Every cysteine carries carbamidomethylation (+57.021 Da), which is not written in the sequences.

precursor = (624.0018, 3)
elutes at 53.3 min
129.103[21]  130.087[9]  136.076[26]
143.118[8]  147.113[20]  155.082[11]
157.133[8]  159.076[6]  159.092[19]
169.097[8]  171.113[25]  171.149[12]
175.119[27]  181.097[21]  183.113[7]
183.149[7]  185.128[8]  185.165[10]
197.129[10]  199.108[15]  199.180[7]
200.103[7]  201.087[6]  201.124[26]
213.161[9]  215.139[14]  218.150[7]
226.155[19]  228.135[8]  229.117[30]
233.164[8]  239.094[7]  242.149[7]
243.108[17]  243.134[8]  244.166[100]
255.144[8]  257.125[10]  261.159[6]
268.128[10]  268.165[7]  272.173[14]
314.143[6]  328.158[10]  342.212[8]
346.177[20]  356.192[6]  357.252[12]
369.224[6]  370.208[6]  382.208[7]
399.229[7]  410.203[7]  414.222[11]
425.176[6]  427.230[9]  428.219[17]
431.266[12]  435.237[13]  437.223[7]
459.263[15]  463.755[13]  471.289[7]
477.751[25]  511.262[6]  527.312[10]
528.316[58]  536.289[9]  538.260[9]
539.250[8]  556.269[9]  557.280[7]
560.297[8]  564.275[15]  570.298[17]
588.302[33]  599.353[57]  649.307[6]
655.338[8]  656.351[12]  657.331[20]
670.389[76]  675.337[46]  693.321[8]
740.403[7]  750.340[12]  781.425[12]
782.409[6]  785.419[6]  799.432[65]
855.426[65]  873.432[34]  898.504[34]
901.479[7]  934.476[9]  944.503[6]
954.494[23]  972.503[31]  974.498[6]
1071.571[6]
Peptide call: PTFIESPTVVEAAGNLPK
Estimated probability: 0.99
PTMs: none; Chemical formula: C85H136N20O27; Monoisotopic mass: 1868.9884 Da; Precursor mass error: -2.6 ppm; Bonds covered: 15 of 17; Source protein: Cupin 2 conserved barrel domain-containing protein (FRAAL0923, Q0RS76); Order not shown by the fragments: P1-T2, P7-T8
Peak annotations: 129.103 = y1-H2O, 130.087 = y1-NH3, 147.113 = y1, 171.113 = a2, 181.097 = b2-H2O, 183.113 = int(TV-H2O), 199.108 = b2, 200.103 = int(AAG), 201.087 = int(EA), 201.124 = int(TV), 215.139 = int(IE-CO), 226.155 = y2-H2O, 228.135 = int(NL), 229.117 = int(VE), 233.164 = int(FI-CO), 243.108 = int(AGN), 243.134 = int(IE), 244.166 = y2, 261.159 = int(FI), 346.177 = b3, 356.192 = int(AGNL), 357.252 = y3, 382.208 = int(GNLP), 431.266 = a4, 459.263 = b4, 471.289 = y4, 528.316 = y5, 570.298 = b5-H2O, 588.302 = b5, 599.353 = y6, 657.331 = b6-H2O, 670.389 = y7, 675.337 = b6, 781.425 = y8-H2O, 782.409 = y8-NH3, 799.432 = y8, 855.426 = b8-H2O, 873.432 = b8, 898.504 = y9, 954.494 = b9-H2O, 972.503 = b9, 1071.571 = b10

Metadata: The sample was taken from Frankia alni ACN14a. Protein digestion was performed with trypsin. Mass spectrometer: Q Exactive.